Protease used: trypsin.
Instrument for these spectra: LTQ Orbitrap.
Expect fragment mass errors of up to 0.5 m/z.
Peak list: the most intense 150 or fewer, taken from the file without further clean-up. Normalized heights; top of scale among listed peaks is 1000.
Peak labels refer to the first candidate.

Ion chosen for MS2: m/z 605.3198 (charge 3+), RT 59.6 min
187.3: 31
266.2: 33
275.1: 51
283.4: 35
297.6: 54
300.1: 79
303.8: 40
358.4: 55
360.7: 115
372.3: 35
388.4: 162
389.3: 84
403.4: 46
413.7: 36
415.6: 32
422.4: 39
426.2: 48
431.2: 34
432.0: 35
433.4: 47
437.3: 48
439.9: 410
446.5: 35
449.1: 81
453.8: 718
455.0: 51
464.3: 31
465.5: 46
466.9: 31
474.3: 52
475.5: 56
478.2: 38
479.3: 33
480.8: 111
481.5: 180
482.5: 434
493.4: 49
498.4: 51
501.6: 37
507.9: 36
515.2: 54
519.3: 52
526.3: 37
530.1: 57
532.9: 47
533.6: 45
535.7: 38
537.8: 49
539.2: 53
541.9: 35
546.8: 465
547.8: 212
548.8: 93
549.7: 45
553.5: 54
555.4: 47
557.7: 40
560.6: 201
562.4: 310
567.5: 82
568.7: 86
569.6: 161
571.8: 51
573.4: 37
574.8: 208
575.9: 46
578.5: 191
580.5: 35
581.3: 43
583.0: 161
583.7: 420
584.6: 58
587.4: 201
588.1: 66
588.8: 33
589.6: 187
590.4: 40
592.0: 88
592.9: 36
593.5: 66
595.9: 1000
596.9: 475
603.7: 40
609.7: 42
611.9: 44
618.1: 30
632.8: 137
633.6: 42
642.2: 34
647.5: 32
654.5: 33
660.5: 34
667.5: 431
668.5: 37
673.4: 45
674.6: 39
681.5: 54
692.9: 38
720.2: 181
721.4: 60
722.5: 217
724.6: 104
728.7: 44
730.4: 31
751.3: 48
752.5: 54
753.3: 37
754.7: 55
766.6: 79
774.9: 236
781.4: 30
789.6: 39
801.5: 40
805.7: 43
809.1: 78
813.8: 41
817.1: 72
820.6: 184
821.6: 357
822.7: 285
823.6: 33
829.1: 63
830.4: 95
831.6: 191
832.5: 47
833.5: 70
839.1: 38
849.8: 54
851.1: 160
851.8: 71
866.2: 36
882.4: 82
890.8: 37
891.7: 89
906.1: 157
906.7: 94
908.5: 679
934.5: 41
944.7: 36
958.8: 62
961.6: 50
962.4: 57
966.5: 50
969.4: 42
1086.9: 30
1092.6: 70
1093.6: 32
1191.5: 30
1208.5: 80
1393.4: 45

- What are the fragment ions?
  266.2 -> y2, 360.7 -> b7++, 453.8 -> b8++, 481.5 -> y4, 482.5 -> b9++, 493.4 -> b4, 546.8 -> b10++, 567.5 -> y10-H2O++, 595.9 -> y11-H2O++, 667.5 -> b12++, 720.2 -> b7, 721.4 -> b7 isotope, 722.5 -> y6, 724.6 -> b13++, 774.9 -> b14++, 831.6 -> b15++, 906.7 -> b8, 908.5 -> y8, 1092.6 -> b10, 1093.6 -> b10 isotope

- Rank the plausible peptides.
  HFHALGGWGELQNTIK[+6.0201]
Confidence in the match: firm

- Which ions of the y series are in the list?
  y2, y4, y6 and y8.